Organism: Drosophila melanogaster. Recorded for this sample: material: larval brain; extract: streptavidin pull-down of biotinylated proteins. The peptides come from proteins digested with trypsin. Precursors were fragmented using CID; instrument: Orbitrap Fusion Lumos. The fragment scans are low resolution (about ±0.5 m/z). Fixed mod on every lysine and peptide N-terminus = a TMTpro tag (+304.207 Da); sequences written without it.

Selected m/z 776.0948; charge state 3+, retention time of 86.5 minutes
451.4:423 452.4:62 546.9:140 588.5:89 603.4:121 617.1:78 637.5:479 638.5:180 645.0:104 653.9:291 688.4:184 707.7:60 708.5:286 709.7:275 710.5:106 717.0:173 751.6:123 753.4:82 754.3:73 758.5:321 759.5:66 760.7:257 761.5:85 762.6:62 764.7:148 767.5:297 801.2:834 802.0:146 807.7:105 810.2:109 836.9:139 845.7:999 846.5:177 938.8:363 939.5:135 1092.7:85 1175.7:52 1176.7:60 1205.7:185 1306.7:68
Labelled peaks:
* 451.4 = y(1)
* 637.5 = y(2)
* 708.5 = y(3)
* 807.7 = y(4)
* 1175.7 = b(10)
* 588.5 = b(10)++
* 617.1 = b(11)++
* 760.7 = b(13)++
* 810.2 = b(14)++
* 845.7 = b(15)++
* 938.8 = b(16)++
* 751.6 = b(13)-H2O++
* 801.2 = b(14)-H2O++
* 452.4 = y(1) isotope
* 638.5 = y(2) isotope
Best hit: PATDGSGTALGWTVAWK (good)
Mods: only the fixed ones | Monoisotopic mass: 2325.2614 Da | Matched intensity: 55% | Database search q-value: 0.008 | Precursor neutral mass: 2325.263 Da | Residues the ladder does not order: P1-L10, W12-T13